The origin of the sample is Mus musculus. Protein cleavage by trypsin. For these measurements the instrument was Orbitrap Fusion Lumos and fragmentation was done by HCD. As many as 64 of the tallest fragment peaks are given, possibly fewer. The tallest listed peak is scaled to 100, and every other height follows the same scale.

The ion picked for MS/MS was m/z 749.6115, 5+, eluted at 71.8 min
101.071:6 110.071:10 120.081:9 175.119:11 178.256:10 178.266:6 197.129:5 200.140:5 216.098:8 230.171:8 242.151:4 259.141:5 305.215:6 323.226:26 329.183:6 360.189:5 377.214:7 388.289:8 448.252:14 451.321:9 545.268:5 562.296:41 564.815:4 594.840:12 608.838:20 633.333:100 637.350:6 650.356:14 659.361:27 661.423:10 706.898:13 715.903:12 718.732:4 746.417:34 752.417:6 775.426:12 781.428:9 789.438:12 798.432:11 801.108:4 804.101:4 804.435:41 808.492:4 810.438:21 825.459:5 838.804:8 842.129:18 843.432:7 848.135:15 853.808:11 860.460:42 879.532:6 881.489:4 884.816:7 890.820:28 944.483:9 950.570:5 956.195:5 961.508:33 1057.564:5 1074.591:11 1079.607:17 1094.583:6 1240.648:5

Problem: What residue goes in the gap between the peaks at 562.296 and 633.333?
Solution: Difference 71.037, in line with alanine (A) (residue mass 71.037).

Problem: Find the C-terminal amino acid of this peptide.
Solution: R, arginine.

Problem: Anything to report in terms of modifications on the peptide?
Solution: Yes, modified as follows: a TMTpro tag on the N-terminus and a TMTpro tag on K3.

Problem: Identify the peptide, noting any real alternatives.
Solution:
1) [TMTpro]-LDK[TMTpro]FAAEHTIFASNTSSLQITNIANATTR (99%)

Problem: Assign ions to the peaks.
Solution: Q immonium at 101.071; H immonium at 110.071; F immonium at 120.081; y1 at 175.119; int NT at 216.098; int LQ at 242.151; y2-17 at 259.141; whole tag at 305.215; int SLQ at 329.183; y3-17 at 360.189; y3 at 377.214; y4 at 448.252; y5-17 at 545.268; y5 at 562.296; y6 at 633.333; b14^3 at 718.732; y7 at 746.417; b15^3 at 752.417; b16^3 at 781.428; b17^3 at 810.438; y8-17 at 843.432; b18^3 at 848.135; y8 at 860.460; b19^3 at 890.820; y9-17 at 944.483; y9 at 961.508; y10-17 at 1057.564; y10 at 1074.591